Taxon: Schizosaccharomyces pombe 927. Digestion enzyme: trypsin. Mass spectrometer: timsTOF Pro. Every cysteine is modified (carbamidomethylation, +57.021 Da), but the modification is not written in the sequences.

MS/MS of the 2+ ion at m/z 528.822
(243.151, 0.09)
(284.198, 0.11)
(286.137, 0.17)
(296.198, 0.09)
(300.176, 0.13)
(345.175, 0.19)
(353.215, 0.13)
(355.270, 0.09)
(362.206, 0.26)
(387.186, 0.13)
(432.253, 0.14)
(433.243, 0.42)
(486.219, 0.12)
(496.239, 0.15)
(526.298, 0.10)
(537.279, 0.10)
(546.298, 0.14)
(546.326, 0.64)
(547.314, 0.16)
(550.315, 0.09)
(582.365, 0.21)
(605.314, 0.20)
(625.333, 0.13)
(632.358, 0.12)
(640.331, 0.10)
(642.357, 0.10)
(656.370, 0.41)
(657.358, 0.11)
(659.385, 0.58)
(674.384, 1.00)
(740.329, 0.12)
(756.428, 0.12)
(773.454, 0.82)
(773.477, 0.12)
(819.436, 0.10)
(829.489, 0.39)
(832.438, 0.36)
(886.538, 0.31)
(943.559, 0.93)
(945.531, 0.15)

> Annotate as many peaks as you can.
362.21: y3 +NTK; 433.24: y4 +A; 546.33: y5 +L; 674.38: y6 +Q; 773.45: y7 +V; 886.54: y8 +L; 943.56: y9 +G; 284.20: b3 +IGL; 345.18: y3-NH3; 656.37: y6-H2O; 657.36: y6-NH3; 756.43: y7-NH3

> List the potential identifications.
IGLVQLANTK
Reliability: firm, 99%
Competing matches: none in contention

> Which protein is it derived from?
Hydrolase C26A3.11 (SPAC26A3.11, Q10166), residues 46 to 55.